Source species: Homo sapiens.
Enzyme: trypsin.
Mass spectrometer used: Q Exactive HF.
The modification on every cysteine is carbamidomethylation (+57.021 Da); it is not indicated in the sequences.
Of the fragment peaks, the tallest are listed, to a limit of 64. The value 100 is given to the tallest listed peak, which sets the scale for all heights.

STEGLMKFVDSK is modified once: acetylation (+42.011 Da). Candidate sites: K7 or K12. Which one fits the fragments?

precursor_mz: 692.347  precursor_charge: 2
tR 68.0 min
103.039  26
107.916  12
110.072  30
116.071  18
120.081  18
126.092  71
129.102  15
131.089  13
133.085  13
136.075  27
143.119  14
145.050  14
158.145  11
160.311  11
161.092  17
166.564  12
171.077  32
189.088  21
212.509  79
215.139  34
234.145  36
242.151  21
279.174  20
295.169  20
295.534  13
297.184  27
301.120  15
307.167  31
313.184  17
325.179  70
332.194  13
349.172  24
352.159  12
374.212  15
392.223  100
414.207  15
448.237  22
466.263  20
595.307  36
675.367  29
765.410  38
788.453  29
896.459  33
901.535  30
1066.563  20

The modification lies on K7, hence STEGLMK(ac)FVDSK. Looking at y2 at 234.145, y3 at 349.172 and y5 at 595.307, the match is with K7, not with K12.

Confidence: very high
Ions assigned: immonium F (120.081), immonium K(ac)-NH3 (126.092), y1-H2O (129.102), immonium K(ac) (143.119), a2 (161.092), b2-H2O (171.077), b2 (189.088), y2 (234.145), y3 (349.172), y6-H2O^2 (374.212), y4 (448.237), y5 (595.307), y6 (765.410), y7 (896.459), y9 (1066.563)